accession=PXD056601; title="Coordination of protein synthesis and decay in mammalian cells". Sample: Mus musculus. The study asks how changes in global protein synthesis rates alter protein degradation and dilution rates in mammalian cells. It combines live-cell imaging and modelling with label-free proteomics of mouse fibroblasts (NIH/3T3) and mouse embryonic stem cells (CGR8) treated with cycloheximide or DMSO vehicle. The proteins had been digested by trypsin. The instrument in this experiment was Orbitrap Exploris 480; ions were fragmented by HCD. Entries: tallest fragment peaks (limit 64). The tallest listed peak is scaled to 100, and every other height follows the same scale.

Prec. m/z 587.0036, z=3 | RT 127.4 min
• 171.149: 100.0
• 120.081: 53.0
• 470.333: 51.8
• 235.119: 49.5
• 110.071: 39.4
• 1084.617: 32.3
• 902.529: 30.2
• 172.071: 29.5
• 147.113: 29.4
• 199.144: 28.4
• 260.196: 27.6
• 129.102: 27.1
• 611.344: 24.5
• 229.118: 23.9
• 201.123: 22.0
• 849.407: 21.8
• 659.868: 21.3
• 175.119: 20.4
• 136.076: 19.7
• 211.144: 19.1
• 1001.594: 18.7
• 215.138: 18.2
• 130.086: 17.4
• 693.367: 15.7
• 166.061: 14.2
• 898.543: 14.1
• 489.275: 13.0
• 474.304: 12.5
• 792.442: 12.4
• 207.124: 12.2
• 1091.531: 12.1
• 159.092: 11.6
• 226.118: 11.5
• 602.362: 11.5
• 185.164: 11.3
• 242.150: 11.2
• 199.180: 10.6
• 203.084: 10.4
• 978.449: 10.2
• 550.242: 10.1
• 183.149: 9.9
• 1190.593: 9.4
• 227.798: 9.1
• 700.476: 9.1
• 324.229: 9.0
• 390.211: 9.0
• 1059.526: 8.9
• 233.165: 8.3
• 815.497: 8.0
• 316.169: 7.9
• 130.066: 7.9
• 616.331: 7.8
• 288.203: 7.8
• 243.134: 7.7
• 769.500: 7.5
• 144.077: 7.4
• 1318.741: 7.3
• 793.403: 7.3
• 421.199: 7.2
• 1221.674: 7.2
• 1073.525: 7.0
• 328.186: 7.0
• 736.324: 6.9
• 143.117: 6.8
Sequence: VVELPHWEWLPLLK [confident]
PTMs: none; Formula: C88H131N19O19; Calculated mass: 1757.9869 Da; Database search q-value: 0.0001
Annotation: 147.113 is y1; 260.196 is y2; 470.333 is y4; 769.500 is y6; 898.543 is y7; 1084.617 is y8; 1221.674 is y9; 611.344 is y9^2; 1318.741 is y10; 659.868 is y10^2; 199.144 is b2; 328.186 is b3; 129.102 is y1-H2O; 130.086 is y1-NH3; 171.149 is a2; 324.229 is int(LPL); 421.199 is int(PHW); 550.242 is int(PHWE); 736.324 is int(PHWEW); 849.407 is int(PHWEWL); 110.071 is immonium H; 159.092 is immonium W